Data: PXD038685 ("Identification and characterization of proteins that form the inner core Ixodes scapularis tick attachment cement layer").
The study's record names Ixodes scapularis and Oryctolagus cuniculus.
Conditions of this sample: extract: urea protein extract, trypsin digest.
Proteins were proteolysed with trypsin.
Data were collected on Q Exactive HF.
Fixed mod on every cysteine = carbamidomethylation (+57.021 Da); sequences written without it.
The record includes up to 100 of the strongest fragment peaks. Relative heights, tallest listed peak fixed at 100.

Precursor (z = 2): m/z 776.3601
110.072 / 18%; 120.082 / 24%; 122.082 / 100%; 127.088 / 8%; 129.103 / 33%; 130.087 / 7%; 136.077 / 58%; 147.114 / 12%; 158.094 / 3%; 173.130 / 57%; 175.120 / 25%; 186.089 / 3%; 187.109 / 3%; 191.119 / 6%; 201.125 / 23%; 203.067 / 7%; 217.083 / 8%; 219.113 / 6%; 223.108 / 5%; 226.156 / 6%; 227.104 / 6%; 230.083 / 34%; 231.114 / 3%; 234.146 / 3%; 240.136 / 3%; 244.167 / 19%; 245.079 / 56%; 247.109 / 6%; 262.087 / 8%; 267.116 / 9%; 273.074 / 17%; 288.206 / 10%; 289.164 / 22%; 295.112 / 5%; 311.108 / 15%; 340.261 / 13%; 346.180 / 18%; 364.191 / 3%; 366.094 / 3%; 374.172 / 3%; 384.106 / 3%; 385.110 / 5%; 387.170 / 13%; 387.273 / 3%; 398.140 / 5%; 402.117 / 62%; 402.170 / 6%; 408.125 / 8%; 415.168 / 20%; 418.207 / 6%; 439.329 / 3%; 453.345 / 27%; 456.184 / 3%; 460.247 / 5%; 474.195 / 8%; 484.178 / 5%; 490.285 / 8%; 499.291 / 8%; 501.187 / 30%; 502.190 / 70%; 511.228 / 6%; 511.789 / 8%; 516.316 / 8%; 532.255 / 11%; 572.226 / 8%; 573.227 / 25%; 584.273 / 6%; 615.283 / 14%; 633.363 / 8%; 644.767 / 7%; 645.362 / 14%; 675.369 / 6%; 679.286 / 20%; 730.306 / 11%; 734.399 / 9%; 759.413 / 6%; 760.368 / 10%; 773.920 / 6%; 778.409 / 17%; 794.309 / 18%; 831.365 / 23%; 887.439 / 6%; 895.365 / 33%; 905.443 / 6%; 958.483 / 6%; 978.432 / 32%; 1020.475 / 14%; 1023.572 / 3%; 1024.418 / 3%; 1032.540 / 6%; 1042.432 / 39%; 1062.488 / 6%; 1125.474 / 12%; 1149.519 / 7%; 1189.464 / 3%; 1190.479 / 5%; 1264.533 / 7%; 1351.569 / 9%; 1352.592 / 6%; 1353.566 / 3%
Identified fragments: y1 +R (175.120) | y2 +I (288.206) | y3 +V (387.273) | y4 +E (516.316) | y5 +E (645.362) | y7 +EM (905.443) | y8 +D (1020.475) | y9 +E (1149.519) | y10 +D (1264.533) | y11 +S (1351.569) | b2 +SL (201.125) | y1-NH3 (158.094) | y4-NH3 (499.291) | y7-H2O (887.439) | a2 (173.130)
Proposed peptide: SLSDEDEMEEVIR
Reliability: 0.90
Modifications: none
Precursor error: +18.4 ppm
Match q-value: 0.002
Protein: Secreted salivary gland peptide, putative (8027382, B7PBF4)
Protein positions: 26-38
Protein's organism: Ixodes scapularis
Measured neutral mass: 1550.706 Da
Order taken from the database: S1-L2, E7-M8